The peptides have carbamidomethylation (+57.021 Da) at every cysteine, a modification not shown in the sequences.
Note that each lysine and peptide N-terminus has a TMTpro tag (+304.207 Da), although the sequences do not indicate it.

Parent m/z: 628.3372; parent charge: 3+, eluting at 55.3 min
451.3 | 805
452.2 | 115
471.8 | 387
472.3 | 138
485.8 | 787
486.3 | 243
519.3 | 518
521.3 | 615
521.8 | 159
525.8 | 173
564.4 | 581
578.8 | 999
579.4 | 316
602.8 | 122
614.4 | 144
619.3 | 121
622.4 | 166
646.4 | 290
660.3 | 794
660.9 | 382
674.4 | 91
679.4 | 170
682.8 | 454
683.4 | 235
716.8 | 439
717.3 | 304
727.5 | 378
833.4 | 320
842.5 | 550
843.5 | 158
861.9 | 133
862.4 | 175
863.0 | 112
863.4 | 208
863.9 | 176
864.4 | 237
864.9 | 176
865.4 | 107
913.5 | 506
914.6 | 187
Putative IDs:
- VDCPGHADYIK, 99%
Chemical formula: C71[13C]14H133N17[15N]4O24S; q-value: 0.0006; Peptide ends: one end was not made by the enzyme; Stretches of unproven order: V1-D2, P4-G5
Fragment annotation:
451.3,y(1)+
564.4,y(2)+
727.5,y(3)+
842.5,y(4)+
913.5,y(5)+
525.8,y(6)++
602.8,y(8)++
682.8,y(9)++
519.3,b(2)+
679.4,b(3)+
833.4,b(5)+
485.8,b(6)++
521.3,b(7)++
578.8,b(8)++
660.3,b(9)++
716.8,b(10)++
622.4,prec-H2O+++
452.2,y(1)+ isotope
843.5,y(4)+ isotope
914.6,y(5)+ isotope

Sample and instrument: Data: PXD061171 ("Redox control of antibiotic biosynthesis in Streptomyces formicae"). Sample origin: Streptomyces formicae. Sample details: material: whole-cell biomass; medium: SFM agar; time: 5 days growth. Proteolytic enzyme: trypsin. Acquisition: CID on Orbitrap Eclipse. MS2 resolution: low (0.5 m/z tolerance).